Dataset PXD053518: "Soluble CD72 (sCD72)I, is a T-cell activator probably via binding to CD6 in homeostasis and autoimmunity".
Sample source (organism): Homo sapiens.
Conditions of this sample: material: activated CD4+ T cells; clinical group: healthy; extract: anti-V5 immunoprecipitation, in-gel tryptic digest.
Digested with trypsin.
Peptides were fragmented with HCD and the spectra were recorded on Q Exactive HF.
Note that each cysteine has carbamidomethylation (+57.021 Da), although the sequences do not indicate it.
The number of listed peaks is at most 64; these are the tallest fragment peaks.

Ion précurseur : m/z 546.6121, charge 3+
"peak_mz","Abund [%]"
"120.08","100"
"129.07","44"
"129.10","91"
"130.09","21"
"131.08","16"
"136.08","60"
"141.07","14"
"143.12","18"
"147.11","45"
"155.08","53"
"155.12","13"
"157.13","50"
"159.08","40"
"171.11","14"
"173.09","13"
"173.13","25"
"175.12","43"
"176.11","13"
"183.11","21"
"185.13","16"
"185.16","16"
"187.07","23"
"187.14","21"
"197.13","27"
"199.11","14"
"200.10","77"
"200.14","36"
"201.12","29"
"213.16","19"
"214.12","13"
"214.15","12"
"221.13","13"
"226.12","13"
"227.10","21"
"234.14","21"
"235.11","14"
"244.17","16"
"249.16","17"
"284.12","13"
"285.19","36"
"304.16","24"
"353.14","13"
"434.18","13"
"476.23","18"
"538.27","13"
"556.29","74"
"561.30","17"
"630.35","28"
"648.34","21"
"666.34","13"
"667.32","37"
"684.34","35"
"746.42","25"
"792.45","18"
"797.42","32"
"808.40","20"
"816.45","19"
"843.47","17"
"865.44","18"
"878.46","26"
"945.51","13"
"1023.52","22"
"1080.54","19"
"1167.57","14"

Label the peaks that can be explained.
147.11 -> y1 +K; 234.14 -> y2 +S; 556.29 -> y6; 684.34 -> y7 +Q; 797.42 -> y8 +L; 1023.52 -> y10 +PE; 1080.54 -> y11 +G; 1167.57 -> y12 +S; 129.07 -> b2 +AG; 200.10 -> b3 +A; 129.10 -> y1-H2O; 130.09 -> y1-NH3; 538.27 -> y6-H2O; 666.34 -> y7-H2O; 667.32 -> y7-NH3; 284.12 -> internal-GPE

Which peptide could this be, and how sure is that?
1. AGAISASGPELQGAGHSK - 0.99

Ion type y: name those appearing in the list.
y1, y2, y6, y7, y8, y10, y11 and y12.